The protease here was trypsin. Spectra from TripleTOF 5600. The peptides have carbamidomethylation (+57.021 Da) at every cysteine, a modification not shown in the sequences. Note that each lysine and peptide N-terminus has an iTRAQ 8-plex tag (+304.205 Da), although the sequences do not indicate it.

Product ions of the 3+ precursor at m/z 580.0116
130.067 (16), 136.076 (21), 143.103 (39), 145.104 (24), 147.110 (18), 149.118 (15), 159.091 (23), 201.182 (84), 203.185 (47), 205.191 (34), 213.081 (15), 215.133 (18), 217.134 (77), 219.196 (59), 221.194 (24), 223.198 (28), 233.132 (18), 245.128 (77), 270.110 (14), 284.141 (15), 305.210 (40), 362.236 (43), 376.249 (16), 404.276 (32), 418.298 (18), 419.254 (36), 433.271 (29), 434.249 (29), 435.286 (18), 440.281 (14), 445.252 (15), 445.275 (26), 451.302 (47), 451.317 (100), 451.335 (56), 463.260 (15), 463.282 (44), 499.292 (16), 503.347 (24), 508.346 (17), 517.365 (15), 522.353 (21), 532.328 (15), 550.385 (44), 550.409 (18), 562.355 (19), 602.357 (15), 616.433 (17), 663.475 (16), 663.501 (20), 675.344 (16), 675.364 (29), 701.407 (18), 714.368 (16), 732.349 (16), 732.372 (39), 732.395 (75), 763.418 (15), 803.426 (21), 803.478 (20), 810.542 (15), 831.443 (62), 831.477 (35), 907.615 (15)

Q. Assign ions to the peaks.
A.
- 451.317: y1
- 550.385: y2
- 663.475: y3
- 810.542: y4
- 362.236: b1
- 463.282: b2
- 675.364: b4
- 732.372: b5
- 831.443: b6
- 445.275: b2-18
- 714.368: b5-18
- 435.286: a2
- 270.110: int PDG

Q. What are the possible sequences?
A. GTPDGVPFIVK
Reliability: 0.99
Close rivals: none

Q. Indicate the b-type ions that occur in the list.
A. b1, b2, b4, b5 and b6.